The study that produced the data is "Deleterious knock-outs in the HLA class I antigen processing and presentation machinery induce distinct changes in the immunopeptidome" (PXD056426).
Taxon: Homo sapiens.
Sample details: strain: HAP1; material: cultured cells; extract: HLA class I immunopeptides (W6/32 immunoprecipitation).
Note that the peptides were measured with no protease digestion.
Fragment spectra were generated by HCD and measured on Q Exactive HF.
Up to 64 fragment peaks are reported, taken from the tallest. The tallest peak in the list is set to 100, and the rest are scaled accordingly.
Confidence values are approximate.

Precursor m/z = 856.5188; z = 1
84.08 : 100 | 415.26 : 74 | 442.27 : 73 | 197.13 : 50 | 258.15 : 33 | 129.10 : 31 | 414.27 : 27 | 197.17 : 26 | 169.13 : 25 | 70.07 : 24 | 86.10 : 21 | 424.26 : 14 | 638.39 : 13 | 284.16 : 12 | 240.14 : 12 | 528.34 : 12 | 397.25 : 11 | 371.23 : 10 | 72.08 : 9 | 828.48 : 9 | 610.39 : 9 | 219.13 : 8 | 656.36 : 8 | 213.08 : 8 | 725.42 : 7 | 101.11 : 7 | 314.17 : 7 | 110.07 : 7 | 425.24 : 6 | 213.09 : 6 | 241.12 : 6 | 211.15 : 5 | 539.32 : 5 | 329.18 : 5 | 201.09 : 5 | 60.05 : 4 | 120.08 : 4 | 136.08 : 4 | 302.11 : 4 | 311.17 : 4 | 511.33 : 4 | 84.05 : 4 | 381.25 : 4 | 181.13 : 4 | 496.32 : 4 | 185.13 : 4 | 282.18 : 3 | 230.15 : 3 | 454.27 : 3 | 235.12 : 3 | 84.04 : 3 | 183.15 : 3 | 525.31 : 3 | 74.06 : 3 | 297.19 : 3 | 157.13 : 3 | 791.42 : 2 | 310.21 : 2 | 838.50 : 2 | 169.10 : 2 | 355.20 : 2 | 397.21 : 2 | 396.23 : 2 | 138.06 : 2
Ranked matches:
  KEALPVSL, 0.99
Modified residues: none
Chemical formula: C39H69N9O12
Monoisotopic mass: 855.5066 Da
Intensity explained: 77%
Bonds covered: 6 of 7
Measured neutral mass: 855.512 Da
Peak identities:
* 60.05 = imm(S)
* 70.07 = imm(P)
* 72.08 = imm(V)
* 84.05 = imm(E-H2O)
* 84.08 = imm(K-NH3)
* 86.10 = imm(L/I)
* 101.11 = a1
* 157.13 = AL-CO internal
* 169.13 = PV-CO internal
* 183.15 = LP-CO internal
* 185.13 = AL internal
* 197.13 = PV internal
* 201.09 = EA internal
* 211.15 = LP internal
* 219.13 = y2
* 230.15 = a2
* 258.15 = b2
* 282.18 = ALP internal
* 284.16 = PVS internal
* 310.21 = LPV internal
* 314.17 = EAL internal
* 329.18 = b3
* 381.25 = ALPV internal
* 397.25 = y4-H2O
* 414.27 = a4
* 415.26 = y4
* 424.26 = b4-H2O
* 425.24 = b4-NH3
* 442.27 = b4
* 511.33 = a5
* 528.34 = y5
* 539.32 = b5
* 610.39 = a6
* 638.39 = b6
* 725.42 = b7
* 838.50 = precursor-H2O